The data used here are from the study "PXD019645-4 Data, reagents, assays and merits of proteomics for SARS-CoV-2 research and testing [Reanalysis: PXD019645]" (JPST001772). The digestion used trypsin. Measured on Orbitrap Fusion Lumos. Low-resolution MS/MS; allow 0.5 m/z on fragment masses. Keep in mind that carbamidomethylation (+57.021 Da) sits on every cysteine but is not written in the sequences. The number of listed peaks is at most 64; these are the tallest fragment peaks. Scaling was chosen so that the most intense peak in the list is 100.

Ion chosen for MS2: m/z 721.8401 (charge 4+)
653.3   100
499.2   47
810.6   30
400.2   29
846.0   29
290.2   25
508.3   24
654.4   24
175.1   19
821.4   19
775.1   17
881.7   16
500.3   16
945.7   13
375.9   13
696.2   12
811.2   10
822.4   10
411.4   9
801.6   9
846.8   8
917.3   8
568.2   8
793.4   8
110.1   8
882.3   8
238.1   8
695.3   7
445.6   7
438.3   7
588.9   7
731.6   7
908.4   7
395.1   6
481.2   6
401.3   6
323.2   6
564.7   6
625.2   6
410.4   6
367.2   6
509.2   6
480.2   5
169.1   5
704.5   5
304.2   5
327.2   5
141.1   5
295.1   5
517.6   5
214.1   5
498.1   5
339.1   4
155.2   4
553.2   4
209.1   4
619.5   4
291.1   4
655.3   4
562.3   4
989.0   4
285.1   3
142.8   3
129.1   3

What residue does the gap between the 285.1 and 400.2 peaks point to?
The two peaks differ by 115.1; this matches aspartate (D), residue mass 115.0.

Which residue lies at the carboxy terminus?
Arginine (R)

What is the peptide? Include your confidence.
RQDVPGPASSGAAAASAHAADWNKYDDR
Match probability: 99%
Other candidates: none

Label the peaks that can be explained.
{"110.1": "immonium H", "129.1": "a1", "175.1": "y1", "285.1": "b2", "290.2": "y2", "327.2": "b6++", "375.9": "b7++", "400.2": "b3", "401.3": "b3 iso1", "411.4": "b8++", "499.2": "b4", "500.3": "b4 iso1", "568.2": "y4", "653.3": "b6", "654.4": "b6 iso1", "696.2": "y5", "775.1": "y13++", "793.4": "a8", "810.6": "y14++", "821.4": "b8", "822.4": "b8 iso1", "846.0": "y15++", "881.7": "y16++", "908.4": "b9", "917.3": "y17++", "945.7": "y18++", "989.0": "y19++"}

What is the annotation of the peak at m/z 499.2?
The ion b4 accounts for m/z 499.2: the first 4 residues (RQDV), charge 1+.